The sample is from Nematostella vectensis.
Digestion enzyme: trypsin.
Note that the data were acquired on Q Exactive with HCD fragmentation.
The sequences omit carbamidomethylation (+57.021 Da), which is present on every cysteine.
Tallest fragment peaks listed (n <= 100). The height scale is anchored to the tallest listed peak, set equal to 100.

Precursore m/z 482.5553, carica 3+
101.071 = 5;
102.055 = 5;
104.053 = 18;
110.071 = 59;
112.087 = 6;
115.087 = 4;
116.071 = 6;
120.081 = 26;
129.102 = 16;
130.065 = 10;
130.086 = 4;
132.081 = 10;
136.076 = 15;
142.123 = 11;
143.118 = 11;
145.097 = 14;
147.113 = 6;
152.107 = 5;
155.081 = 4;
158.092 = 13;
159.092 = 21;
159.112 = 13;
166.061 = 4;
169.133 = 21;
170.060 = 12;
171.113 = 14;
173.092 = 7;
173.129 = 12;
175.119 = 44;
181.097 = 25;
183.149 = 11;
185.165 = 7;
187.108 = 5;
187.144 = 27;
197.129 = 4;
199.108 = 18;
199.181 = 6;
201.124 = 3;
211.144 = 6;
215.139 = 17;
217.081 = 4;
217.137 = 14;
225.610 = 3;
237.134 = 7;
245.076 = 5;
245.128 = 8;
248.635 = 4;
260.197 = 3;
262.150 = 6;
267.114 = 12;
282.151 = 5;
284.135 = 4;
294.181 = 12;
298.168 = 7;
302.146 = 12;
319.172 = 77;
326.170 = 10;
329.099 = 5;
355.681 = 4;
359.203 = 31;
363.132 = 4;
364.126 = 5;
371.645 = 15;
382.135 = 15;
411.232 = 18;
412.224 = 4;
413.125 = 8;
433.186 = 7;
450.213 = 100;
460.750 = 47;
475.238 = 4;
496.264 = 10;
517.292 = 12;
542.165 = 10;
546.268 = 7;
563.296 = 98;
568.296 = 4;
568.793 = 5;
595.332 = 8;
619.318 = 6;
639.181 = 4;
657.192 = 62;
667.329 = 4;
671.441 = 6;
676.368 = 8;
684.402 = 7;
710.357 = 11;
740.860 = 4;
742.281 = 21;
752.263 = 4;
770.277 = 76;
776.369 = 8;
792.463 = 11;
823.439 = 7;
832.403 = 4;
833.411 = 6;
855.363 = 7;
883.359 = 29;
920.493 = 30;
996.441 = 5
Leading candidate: DEHCDLILMGSR
Estimated confidence: 99%
Theoretical neutral mass: 1444.6439 Da | Error: +0.1 ppm | Intensity explained: 50% | Bonds covered: 10 of 11 | Source protein: UspA domain-containing protein (NEMVEDRAFT_v1g236573, A7RRQ2) | Residues the ladder does not order: D1-E2
What each peak is: y4 450.213; y5 563.296; y3 319.172; b6 770.277; b5 657.192; imm. H 110.071; y1 175.119; b7 883.359; a6 742.281; imm. M 104.053; b3 382.135; y1-NH3 158.092; y3-NH3 302.146; b4 542.165; internal HCD 413.125; y4-NH3 433.186; a7 855.363; y5-NH3 546.268; imm. R-NH3 112.087; y2 262.150; b5++ 329.099; imm. E 102.055; b3-H2O 364.126; b2 245.076; y5++ 282.151; b8 996.441; b5-H2O 639.181; b6-H2O 752.263; a2 217.081; y4++ 225.610
Apparently also in the isolation window: LTPTLPLDVHPSR/3 at m/z 482.61, with b2 215.139; y3 359.203; y4 496.264; y5 595.332; y6 710.357; y7 823.439; y8 920.493